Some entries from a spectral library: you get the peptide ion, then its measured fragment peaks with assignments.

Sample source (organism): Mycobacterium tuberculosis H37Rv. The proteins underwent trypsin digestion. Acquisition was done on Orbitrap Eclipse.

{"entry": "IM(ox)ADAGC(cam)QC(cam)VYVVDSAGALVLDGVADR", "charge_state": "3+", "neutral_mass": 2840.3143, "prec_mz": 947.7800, "peak_mz": [113.096, 119.049, 120.080, 120.100, 129.102, 133.064, 136.076, 166.999, 175.119, 181.098, 181.648, 181.667, 261.125, 268.835, 310.325, 326.171, 361.182, 447.329, 453.277, 466.686, 512.188, 516.215, 517.272, 538.262, 562.216, 573.355, 632.299, 638.265, 643.257, 687.336, 692.790, 693.286, 727.366, 730.407, 731.882, 745.384, 843.855, 844.449, 886.084, 957.535, 1010.362, 1023.358, 1028.570, 1029.561, 1065.517, 1085.590, 1086.593, 1122.441, 1152.565, 1156.641, 1227.625, 1228.606, 1229.581, 1251.625, 1285.509, 1358.701], "I": [0.10, 0.12, 0.17, 0.10, 0.19, 0.17, 0.62, 0.11, 0.58, 0.15, 0.29, 0.56, 0.21, 0.14, 0.14, 0.15, 0.21, 0.17, 0.18, 0.27, 0.18, 0.30, 1.00, 0.20, 0.18, 0.18, 0.54, 0.19, 0.46, 0.18, 0.19, 0.21, 0.20, 0.20, 0.16, 0.72, 0.19, 0.70, 0.20, 0.54, 0.24, 0.25, 0.26, 0.24, 0.22, 0.67, 0.71, 0.48, 0.40, 0.32, 0.20, 0.32, 0.26, 0.23, 0.27, 0.37], "ann": ["", "", "", "", "", "", "imm(Y)", "", "y1", "y3++", "", "", "b2", "", "", "", "y3", "", "", "", "", "", "y5", "", "", "", "y6", "", "", "", "", "", "y7-H2O", "", "", "y7", "", "y8", "", "y9", "", "b9", "y10", "", "", "y11", "y11 M+1", "b10", "", "y12", "", "", "", "", "b11", "y14"]}
Match probability: 0.99